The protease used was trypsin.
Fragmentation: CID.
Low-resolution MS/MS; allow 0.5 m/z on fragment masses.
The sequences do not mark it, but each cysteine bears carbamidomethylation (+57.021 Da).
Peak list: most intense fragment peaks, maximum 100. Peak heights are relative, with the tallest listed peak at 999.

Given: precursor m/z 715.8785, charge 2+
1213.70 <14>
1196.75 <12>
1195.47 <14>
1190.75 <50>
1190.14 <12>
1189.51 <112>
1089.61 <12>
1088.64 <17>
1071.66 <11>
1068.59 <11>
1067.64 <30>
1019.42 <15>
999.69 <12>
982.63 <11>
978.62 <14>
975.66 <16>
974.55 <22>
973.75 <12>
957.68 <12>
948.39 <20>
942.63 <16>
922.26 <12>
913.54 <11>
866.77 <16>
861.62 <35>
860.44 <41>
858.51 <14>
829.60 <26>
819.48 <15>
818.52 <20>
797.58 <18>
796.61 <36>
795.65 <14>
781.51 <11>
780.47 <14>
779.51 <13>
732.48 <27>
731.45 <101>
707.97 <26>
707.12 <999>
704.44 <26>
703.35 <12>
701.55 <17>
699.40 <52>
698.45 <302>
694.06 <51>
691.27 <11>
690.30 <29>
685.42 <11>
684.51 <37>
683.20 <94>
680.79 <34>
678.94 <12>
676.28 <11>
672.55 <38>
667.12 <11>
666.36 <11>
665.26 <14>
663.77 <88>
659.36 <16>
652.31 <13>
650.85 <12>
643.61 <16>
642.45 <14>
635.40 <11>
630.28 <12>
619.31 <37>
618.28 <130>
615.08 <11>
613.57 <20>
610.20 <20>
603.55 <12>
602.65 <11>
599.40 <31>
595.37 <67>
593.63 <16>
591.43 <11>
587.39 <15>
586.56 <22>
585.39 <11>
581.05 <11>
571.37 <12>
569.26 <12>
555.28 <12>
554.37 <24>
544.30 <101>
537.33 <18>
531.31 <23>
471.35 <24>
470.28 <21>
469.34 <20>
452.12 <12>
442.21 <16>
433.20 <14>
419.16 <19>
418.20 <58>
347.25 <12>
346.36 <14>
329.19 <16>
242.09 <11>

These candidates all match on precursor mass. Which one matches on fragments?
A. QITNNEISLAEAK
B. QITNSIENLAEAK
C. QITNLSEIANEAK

The answer is A.

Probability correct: 99%
Assigned peaks: 418.20 [y4] | 419.16 [y4 isotope] | 531.31 [y5] | 554.37 [b5-NH3] | 595.37 [y11++] | 618.28 [y6] | 619.31 [y6 isotope] | 683.20 [b6-NH3] | 707.12 [parent-H2O++] | 731.45 [y7] | 732.48 [y7 isotope] | 860.44 [y8] | 974.55 [y9] | 975.66 [y9 isotope] | 1067.64 [b10-NH3] | 1068.59 [b10-NH3 isotope] | 1189.51 [y11]